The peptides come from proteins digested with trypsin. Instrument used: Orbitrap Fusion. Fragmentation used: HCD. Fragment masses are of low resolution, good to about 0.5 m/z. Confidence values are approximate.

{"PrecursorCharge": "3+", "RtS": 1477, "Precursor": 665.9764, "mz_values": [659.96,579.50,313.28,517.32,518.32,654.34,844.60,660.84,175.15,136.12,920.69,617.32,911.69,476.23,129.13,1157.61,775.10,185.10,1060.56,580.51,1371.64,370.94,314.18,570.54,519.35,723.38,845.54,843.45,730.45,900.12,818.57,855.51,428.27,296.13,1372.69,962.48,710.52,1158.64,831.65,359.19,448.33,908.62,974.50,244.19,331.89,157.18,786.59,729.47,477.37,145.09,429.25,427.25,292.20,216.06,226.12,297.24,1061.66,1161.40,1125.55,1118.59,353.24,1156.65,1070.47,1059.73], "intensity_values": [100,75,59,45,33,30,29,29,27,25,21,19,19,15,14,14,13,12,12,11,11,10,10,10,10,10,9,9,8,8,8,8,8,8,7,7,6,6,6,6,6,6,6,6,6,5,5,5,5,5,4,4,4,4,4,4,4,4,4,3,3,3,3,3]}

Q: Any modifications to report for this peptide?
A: Nope.

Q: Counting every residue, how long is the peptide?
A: It has 15 residues.

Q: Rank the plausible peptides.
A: YQREIQGSYMDMYRR, almost certain

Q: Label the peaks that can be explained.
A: 136.12 is Y immonium | 175.15 is y1 | 292.20 is b2 | 313.28 is y2-H2O or y4++ | 370.94 is y5++ | 448.33 is b3 | 476.23 is y3-H2O | 477.37 is y3-H2O isotope | 517.32 is y12+++ or y7++ | 659.96 is precursor-H2O+++ | 710.52 is y11++ | 723.38 is y5-NH3 | 775.10 is y12++ | 818.57 is b6 | 911.69 is b14++ | 962.48 is b8 | 1125.55 is b9 | 1371.64 is b11 | 1372.69 is b11 isotope

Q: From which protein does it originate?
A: NEDD4-binding protein 3 (N4bp3, Q8C7U1), residues 496 to 510.